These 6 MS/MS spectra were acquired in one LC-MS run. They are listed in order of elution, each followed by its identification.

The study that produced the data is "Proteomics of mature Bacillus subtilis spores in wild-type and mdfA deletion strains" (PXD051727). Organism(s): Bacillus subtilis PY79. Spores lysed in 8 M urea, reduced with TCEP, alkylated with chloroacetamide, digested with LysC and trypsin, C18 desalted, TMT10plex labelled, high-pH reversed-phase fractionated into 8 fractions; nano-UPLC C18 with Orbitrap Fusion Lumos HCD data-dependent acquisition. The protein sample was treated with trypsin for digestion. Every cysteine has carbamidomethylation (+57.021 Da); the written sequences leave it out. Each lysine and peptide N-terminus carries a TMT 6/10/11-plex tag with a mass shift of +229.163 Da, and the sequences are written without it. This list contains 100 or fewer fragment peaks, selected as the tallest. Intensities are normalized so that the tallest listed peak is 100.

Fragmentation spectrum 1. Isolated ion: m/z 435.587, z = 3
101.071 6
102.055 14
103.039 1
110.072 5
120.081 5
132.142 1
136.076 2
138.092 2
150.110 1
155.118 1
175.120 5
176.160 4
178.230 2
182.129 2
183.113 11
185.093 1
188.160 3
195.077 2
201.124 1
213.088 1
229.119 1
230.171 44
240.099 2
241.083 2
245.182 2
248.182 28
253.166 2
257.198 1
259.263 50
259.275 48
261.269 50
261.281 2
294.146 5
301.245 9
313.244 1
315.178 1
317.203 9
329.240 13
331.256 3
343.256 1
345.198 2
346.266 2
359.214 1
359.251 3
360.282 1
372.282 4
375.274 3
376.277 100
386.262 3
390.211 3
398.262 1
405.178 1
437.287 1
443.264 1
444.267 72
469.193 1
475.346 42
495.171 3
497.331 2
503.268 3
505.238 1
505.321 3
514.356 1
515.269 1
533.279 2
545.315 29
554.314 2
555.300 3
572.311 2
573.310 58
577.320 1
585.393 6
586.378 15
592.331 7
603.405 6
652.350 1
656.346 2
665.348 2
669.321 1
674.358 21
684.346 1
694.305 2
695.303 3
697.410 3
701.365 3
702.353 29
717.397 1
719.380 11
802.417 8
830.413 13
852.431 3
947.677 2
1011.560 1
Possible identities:
1. VDEEQVK, 99%
Share of listed intensity explained: 58%
Ion assignments: 101.071: imm(Q); 102.055: imm(E); 230.171: intact tag; 301.245: a1; 329.240: b1; 359.251: y1-NH3; 376.277: y1; 444.267: b2; 475.346: y2; 545.315: a3; 555.300: b3-H2O; 573.310: b3; 585.393: y3-H2O; 586.378: y3-NH3; 603.405: y3; 674.358: a4; 684.346: b4-H2O; 702.353: b4; 802.417: a5; 830.413: b5

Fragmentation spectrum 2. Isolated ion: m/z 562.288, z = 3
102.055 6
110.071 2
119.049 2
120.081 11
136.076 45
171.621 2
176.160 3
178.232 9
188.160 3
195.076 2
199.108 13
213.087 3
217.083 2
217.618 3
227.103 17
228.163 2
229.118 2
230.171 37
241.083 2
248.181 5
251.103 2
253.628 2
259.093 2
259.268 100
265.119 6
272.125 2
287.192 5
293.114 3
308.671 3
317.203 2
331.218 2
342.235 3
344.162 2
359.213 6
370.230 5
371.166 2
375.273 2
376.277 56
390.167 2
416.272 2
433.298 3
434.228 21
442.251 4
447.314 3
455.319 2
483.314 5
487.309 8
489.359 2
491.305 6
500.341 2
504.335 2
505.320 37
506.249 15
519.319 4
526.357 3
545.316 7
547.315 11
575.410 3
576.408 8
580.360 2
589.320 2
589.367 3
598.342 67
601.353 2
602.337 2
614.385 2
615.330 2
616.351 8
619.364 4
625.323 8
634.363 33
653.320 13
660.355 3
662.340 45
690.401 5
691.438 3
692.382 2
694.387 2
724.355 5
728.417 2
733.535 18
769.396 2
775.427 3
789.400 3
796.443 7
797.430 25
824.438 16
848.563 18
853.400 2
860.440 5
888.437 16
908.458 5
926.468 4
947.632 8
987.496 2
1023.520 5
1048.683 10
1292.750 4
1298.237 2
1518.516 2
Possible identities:
1. GM(ox)LDPEYEEK, 99%
Share of listed intensity explained: 53%
Ion assignments: 102.055: imm(E); 136.076: imm(Y); 230.171: intact tag; 287.192: b1; 370.230: b2-CH4SO; 376.277: y1; 390.167: int PEY; 434.228: b2; 483.314: b3-CH4SO; 487.309: y2-H2O; 505.320: y2; 519.319: a3; 547.315: b3; 598.342: b4-CH4SO; 616.351: y3-H2O; 634.363: y3; 662.340: b4; 797.430: y4; 824.438: b6-CH4SO; 860.440: a6; 888.437: b6; 908.458: y5-H2O; 926.468: y5; 987.496: b7-CH4SO; 1023.520: y6

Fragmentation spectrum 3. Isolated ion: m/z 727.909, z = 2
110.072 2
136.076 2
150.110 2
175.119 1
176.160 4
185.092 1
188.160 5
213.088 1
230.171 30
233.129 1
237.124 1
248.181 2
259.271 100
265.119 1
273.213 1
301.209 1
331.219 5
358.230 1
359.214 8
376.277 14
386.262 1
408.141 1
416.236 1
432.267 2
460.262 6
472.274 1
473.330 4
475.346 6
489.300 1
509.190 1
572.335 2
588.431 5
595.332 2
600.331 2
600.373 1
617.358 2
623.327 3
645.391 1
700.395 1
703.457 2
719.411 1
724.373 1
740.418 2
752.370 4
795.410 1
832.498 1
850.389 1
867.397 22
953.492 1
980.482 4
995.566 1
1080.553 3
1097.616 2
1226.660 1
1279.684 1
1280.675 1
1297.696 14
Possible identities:
1. ETYEDIVK, 99%
Share of listed intensity explained: 41%
Ion assignments: 136.076: imm(Y); 230.171: intact tag; 331.219: a1; 359.214: b1; 376.277: y1; 408.141: int YED; 432.267: a2; 460.262: b2; 475.346: y2; 509.190: int TYED; 588.431: y3; 595.332: a3; 623.327: b3; 703.457: y4; 724.373: a4; 752.370: b4; 832.498: y5; 867.397: b5; 980.482: b6; 995.566: y6

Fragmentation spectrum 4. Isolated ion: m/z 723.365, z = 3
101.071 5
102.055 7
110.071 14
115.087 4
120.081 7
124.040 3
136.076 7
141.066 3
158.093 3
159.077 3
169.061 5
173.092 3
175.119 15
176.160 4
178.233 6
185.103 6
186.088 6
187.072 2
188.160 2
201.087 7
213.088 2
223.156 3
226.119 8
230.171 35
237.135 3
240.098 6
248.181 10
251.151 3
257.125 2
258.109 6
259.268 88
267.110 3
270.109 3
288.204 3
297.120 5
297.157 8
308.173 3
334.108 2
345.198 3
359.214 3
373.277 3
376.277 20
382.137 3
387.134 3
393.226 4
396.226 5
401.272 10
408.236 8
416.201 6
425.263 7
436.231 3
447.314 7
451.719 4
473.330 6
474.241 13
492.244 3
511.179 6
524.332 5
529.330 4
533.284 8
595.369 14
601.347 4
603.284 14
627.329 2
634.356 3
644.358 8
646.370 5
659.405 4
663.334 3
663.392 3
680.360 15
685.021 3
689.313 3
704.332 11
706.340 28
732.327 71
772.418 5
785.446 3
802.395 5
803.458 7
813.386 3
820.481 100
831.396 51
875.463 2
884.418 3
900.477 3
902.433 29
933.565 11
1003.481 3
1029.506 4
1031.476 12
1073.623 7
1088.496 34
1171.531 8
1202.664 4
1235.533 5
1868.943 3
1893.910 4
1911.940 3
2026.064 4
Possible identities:
1. EDEEVAEGM(ox)IPQAVHIR, 99%
Share of listed intensity explained: 63%
Ion assignments: 101.071: imm(Q); 102.055: imm(E); 110.071: imm(H); 158.093: y1-NH3; 159.077: int EG-CO; 169.061: int EG-H2O; 173.092: int AE-CO; 175.119: y1; 187.072: int EG; 201.087: int AE; 223.156: int HI-CO; 226.119: int PQ; 230.171: intact tag; 237.135: int VH; 240.098: int AEG-H2O; 251.151: int HI; 258.109: int AEG; 288.204: y2; 297.157: int PQA; 308.173: int AVH; 334.108: int EGM(ox); 359.214: b1; 396.226: int PQAV; 408.236: y3-NH3; 425.263: y3; 436.231: int QAVH; 474.241: b2; 524.332: y4; 533.284: int PQAVH; 595.369: y5; 603.284: b3; 646.370: int PQAVHI; 704.332: a4; 732.327: b4; 803.458: y7-NH3; 813.386: b5-H2O; 820.481: y7; 831.396: b5; 884.418: b6-H2O; 902.433: b6; 933.565: y8; 1003.481: a7; 1031.476: b7; 1073.623: y10-CH4SO; 1088.496: b8; 1171.531: b9-CH4SO; 1202.664: y11-CH4SO; 1235.533: b9

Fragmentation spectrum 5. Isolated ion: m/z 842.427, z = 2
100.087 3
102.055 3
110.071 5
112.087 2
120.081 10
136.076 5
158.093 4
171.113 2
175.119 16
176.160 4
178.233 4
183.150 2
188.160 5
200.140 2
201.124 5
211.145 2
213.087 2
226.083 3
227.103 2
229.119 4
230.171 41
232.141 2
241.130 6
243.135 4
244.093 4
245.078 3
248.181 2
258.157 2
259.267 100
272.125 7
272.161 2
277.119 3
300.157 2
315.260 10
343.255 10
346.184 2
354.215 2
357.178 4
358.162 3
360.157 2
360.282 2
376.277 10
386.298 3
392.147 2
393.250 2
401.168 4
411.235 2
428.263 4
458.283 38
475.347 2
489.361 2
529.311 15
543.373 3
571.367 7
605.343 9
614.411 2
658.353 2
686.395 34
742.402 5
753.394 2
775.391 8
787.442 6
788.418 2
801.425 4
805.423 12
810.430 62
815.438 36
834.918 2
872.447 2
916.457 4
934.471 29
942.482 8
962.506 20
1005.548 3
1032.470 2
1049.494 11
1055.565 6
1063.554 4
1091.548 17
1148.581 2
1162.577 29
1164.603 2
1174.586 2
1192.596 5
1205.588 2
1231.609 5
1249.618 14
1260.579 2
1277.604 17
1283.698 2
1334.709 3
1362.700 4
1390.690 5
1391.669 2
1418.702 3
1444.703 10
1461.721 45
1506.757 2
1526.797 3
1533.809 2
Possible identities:
1. LDIDEFETGLM(ox)R, 99%
Share of listed intensity explained: 58%
Ion assignments: 102.055: imm(E); 112.087: imm(R-NH3); 120.081: imm(F); 158.093: y1-NH3; 175.119: y1; 230.171: intact tag; 258.157: y2-CH4SO; 272.161: int TGL; 315.260: a1; 343.255: b1; 358.162: int IDE; 392.147: int DEF; 428.263: y4-CH4SO; 458.283: b2; 529.311: y5-CH4SO; 543.373: a3; 571.367: b3; 658.353: y6-CH4SO; 686.395: b4; 787.442: a5; 805.423: y7-CH4SO; 810.430: prec-CH4SO 2+; 815.438: b5; 934.471: y8-CH4SO; 962.506: b6; 1049.494: y9-CH4SO; 1063.554: a7; 1091.548: b7; 1162.577: y10-CH4SO; 1164.603: a8; 1174.586: b8-H2O; 1192.596: b8; 1231.609: b9-H2O; 1249.618: b9; 1277.604: y11-CH4SO; 1334.709: a10; 1362.700: b10

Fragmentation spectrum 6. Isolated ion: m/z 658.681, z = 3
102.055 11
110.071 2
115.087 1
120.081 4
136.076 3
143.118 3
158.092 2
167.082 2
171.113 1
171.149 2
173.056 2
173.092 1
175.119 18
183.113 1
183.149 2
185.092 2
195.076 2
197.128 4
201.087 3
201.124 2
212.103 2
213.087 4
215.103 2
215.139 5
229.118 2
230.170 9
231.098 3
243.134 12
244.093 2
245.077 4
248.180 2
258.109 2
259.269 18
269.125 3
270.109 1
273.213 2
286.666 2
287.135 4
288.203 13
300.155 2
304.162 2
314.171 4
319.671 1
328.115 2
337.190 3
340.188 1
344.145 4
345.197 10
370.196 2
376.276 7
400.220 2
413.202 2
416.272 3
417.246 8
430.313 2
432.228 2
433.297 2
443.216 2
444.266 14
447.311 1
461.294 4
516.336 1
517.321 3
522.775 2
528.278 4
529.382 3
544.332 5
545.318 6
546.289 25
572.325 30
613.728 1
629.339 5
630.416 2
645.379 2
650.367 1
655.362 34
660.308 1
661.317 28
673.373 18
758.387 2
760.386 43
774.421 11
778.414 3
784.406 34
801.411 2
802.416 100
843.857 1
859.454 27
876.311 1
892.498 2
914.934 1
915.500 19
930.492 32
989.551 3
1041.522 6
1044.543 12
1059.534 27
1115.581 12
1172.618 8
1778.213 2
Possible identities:
1. DVQTEIEAVVDEIER, 99%
Share of listed intensity explained: 80%
Ion assignments: 102.055: imm(E); 143.118: int AV-CO; 158.092: y1-NH3; 171.113: int AV; 173.092: int EA-CO; 175.119: y1; 201.087: int EA; 213.087: int TE-H2O; 215.103: int VD; 215.139: int EI-CO; 230.170: intact tag; 231.098: int TE; 243.134: int EI; 245.077: int DE; 287.135: y2-NH3; 300.155: int EAV; 304.162: y2; 314.171: int IEA; 344.145: int VDE; 345.197: b1; 400.220: y3-NH3; 416.272: a2; 417.246: y3; 443.216: int EIEA; 444.266: b2; 528.278: y4-H2O; 544.332: a3; 546.289: y4; 572.325: b3; 645.379: a4; 655.362: b4-H2O; 661.317: y5; 673.373: b4; 760.386: y6; 774.421: a5; 784.406: b5-H2O; 802.416: b5; 859.454: y7; 915.500: b6; 930.492: y8; 1041.522: y9-H2O; 1044.543: b7; 1059.534: y9; 1115.581: b8; 1172.618: y10